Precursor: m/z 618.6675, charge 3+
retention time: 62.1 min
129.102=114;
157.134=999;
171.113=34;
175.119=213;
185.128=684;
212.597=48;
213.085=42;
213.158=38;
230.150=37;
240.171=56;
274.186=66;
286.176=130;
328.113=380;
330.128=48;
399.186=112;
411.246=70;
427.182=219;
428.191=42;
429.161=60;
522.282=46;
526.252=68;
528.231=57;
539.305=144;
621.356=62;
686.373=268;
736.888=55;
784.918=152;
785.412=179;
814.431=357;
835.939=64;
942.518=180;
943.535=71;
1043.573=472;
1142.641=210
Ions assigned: y(1) at 175.119; y(2) at 274.186; y(3) at 411.246; y(4) at 539.305; y(5) at 686.373; y(6) at 814.431; y(7) at 942.518; y(8) at 1043.573; y(9) at 1142.641; y(10)^2+ at 621.356; y(13)^2+ at 784.918; b(2) at 185.128; b(3) at 286.176; a(2) at 157.134; PD internal at 213.085; TK internal at 230.150; PDD internal at 328.113; DDV internal at 330.128; PDDV internal at 427.182; TPDD internal at 429.161; PDDVV internal at 526.252; y(13)^2+ iso1 at 785.412
Possible identities:
#1 ALTPDDVVTKQFQHVR: 0.99
Mods: none; Molecular formula: C82H132N24O25; Calculated mass: 1852.9795 Da; Precursor mass error: +0.6 ppm; Bonds covered: 12 of 15; Precursor neutral mass: 1852.981 Da; Order not fixed by the main ion series: A1-L2, P4-D6

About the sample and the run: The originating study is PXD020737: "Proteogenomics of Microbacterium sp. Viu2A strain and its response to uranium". The sample comes from Microbacterium sp. Recorded for this sample: strain: Viu2A. Proteolysis: trypsin. Mass spectrometer: Q Exactive HF.